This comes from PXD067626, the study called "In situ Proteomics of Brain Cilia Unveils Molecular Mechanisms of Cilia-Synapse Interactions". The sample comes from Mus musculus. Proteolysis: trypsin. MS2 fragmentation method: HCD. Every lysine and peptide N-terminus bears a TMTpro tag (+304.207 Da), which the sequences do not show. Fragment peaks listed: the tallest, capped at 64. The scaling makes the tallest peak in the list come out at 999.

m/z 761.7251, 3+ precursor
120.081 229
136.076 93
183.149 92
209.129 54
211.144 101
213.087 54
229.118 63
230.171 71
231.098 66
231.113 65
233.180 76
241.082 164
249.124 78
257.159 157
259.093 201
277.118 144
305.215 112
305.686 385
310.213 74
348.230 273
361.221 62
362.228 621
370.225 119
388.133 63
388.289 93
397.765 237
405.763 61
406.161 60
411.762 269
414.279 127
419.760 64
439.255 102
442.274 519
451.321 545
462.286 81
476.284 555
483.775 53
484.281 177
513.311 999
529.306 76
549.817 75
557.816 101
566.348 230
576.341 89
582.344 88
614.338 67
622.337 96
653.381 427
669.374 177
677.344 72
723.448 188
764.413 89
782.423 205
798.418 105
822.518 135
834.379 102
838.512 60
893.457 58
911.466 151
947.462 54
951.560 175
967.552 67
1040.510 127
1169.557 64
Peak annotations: -
Candidate: unknown
Measured neutral mass: 2282.153 Da